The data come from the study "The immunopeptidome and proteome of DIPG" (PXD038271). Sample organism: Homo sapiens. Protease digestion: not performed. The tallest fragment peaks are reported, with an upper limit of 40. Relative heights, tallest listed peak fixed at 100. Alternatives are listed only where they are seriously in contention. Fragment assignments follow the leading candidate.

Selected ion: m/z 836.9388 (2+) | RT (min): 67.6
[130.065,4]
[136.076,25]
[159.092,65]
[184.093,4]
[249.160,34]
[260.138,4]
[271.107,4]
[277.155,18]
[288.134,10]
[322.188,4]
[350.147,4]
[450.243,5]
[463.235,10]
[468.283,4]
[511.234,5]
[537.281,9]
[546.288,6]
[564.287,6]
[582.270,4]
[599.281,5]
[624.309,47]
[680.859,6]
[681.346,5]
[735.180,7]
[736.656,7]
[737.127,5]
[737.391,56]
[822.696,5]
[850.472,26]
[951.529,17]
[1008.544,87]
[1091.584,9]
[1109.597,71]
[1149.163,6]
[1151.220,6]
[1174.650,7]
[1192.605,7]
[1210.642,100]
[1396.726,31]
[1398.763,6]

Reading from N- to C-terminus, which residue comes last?
Phenylalanine, symbol F.

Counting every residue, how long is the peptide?
Length: 14 residues.

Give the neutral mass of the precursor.
1671.863 Da, found by subtracting 1.00728 from the m/z and multiplying the difference by 2.

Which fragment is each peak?
136.076,imm. Y
159.092,imm. W
249.160,a2
260.138,WT-CO internal
277.155,b2
288.134,WT internal
322.188,y2
350.147,YW internal
450.243,y3
463.235,b3
537.281,y4
546.288,y10-H2O++
564.287,b4
624.309,y5
737.391,y6
850.472,y7
951.529,y8
1008.544,y9
1091.584,y10-H2O
1109.597,y10
1210.642,y11
1396.726,y12

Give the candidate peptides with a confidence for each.
LYWTTGTIISSQRF [99%]

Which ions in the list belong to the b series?
b2, b3 and b4.